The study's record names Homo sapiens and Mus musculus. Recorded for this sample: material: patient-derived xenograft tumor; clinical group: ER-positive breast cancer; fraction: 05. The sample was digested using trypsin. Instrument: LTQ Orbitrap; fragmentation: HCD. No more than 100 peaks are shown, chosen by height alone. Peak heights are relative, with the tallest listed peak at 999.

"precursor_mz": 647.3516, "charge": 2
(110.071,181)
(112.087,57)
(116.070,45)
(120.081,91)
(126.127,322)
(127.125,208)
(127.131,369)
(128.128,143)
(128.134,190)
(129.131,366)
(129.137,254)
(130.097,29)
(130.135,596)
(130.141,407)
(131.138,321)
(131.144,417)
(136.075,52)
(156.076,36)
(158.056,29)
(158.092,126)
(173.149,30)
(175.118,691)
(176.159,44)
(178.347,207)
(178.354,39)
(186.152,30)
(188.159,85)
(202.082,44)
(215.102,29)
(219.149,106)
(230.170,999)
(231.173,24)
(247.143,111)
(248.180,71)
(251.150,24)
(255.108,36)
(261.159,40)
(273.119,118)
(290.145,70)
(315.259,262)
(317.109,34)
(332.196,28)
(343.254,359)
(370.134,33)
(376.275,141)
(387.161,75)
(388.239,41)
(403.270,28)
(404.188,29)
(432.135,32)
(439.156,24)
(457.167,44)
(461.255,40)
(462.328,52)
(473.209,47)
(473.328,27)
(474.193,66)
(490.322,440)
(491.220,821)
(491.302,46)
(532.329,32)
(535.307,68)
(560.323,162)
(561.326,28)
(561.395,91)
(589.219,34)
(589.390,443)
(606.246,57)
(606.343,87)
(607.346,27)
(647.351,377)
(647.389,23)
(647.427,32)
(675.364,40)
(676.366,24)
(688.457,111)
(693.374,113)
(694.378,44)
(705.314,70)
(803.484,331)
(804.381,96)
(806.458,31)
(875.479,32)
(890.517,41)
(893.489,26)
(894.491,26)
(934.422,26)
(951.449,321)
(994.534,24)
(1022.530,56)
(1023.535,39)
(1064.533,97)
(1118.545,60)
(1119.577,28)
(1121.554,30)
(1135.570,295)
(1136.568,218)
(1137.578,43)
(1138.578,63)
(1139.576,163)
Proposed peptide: (tmt)-IFVVDSNDR
Probability: 99%
Mods: a TMT 6/10/11-plex tag on the N-terminus; Molecular formula: C54[13C]4H93N14[15N]O18; Cleavages seen: 8 of 8; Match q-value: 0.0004; Neutral mass: 1292.689 Da; Residues the ladder does not order: none
Labelled peaks: immonium R-NH3 at 112.087 | immonium F at 120.081 | reporter ion at 126.127 | reporter ion at 127.125 | reporter ion at 127.131 | reporter ion at 128.128 | reporter ion at 128.134 | reporter ion at 129.131 | reporter ion at 129.137 | reporter ion at 130.135 | reporter ion at 130.141 | reporter ion at 131.138 | reporter ion at 131.144 | y1-NH3 at 158.092 | y1 at 175.118 | internal-SN at 202.082 | internal-VD at 215.102 | internal-FV-CO at 219.149 | cleaved tag at 230.170 | cleaved tag isotope at 231.173 | internal-FV at 247.143 | y2-NH3 at 273.119 | y2 at 290.145 | a1 at 315.259 | internal-DSN at 317.109 | b1 at 343.254 | y3-NH3 at 387.161 | y3 at 404.188 | internal-DSND at 432.135 | a2 at 462.328 | y4-H2O at 473.209 | y4-NH3 at 474.193 | b2 at 490.322 | y4 at 491.220 | a3 at 561.395 | y5-NH3 at 589.219 | b3 at 589.390 | y5 at 606.246 | p^2+ at 647.351 | b4 at 688.457 | y6 at 705.314 | b5 at 803.484 | y7 at 804.381 | b6 at 890.517 | y8-NH3 at 934.422 | y8 at 951.449 | b8 at 1119.577